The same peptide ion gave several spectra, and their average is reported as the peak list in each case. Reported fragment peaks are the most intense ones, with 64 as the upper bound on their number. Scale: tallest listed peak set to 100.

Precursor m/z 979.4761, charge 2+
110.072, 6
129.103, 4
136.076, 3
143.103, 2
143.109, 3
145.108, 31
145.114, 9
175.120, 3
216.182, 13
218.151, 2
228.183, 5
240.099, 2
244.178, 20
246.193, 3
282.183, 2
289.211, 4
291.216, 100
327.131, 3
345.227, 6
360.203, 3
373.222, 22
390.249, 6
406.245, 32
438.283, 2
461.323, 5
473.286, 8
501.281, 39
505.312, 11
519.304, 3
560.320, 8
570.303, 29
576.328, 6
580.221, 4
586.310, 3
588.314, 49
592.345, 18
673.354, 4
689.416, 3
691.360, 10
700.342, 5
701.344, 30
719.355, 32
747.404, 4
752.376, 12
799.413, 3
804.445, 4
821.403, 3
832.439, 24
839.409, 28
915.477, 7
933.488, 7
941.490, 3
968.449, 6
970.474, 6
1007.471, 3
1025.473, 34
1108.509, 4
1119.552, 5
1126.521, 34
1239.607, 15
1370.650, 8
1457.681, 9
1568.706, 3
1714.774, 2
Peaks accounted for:
y1 +K[+144.1021] 291.216
y2 +D 406.245
y3 +V 505.312
y4 +S 592.345
y5 +C[+57.0215] 752.376
y6 +S 839.409
y7 +E 968.449
y8 +G 1025.473
y9 +T 1126.521
y10 +L 1239.607
y11 +M 1370.650
y12 +S 1457.681
y14 +EQ 1714.774
b1 +[+144.1021]-V 244.178
b2 +E 373.222
b3 +Q 501.281
b4 +S 588.314
b5 +M 719.355
b6 +L 832.439
b7 +T 933.488
b9 +GE 1119.552
y6-H2O 821.403
y8-H2O 1007.471
y9-H2O 1108.509
y13-NH3 1568.706
b4-H2O 570.303
b5-H2O 701.344
b7-H2O 915.477
a1 216.182
a2 345.227
a3 473.286
a4 560.320
a5 691.360
a6 804.445
p-H2O++ 970.474
tag ion 145.108
Proposed peptide: [+144.1021]-VEQSMLTGESC[+57.0215]SVDK[+144.1021]
Conf.: high
Other contenders: n/a
Chemical formula: C74[13C]6H136N20[15N]2O30S2 | Order not fixed by the main ion series: none

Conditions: The sample was taken from Plasmodium falciparum. Fragmentation by HCD.